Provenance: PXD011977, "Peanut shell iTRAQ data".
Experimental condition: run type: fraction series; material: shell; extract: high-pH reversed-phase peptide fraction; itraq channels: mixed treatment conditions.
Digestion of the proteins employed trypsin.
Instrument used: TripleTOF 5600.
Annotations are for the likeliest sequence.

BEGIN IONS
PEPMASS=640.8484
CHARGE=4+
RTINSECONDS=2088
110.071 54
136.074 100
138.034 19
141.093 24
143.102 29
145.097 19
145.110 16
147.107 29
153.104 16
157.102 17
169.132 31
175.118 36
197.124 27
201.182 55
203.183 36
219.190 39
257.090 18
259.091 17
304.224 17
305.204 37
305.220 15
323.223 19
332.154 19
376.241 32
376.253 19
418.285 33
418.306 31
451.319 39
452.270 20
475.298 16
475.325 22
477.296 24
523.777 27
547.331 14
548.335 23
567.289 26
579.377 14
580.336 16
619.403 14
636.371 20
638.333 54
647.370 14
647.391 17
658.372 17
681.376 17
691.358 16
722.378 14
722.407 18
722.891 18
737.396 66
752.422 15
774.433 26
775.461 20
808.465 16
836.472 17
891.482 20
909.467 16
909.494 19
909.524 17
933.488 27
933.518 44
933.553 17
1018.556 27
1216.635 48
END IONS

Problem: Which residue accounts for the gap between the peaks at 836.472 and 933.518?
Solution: The spacing of 97.046 matches proline (P), whose residue mass is 97.053.

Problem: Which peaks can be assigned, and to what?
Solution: y1 +R 175.118 | y5 567.289 | y6 +A 638.333 | y7 +V 737.396 | y8 +V 836.472 | y9 +P 933.518 | b2 +(+304.21)-IE 547.331 | b5 +FGG 808.465 | b6 +T 909.494 | b7^2 +H 523.777 | b8^2 +L 580.336 | b10^2 +GV 658.372 | b11^2 +Q 722.407 | y3-17 332.154 | b6-18 891.482 | immonium H 110.071

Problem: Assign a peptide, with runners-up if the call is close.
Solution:
  (+304.21)-IEFGGTHLGVQPSPVVAAFSSR | 99%

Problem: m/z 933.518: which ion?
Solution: m/z 933.518 represents y9, namely the last 9 residues (PVVAAFSSR), charge 1+.

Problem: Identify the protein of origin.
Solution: Subtilisin-like protease SBT1.7 (Ahy_A08g038924, A0A445BUN6), residues 473 to 494; the same sequence is also encoded elsewhere (other genes: 1).

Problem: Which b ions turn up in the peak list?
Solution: b2, b5, b6, b7, b8, b10 and b11.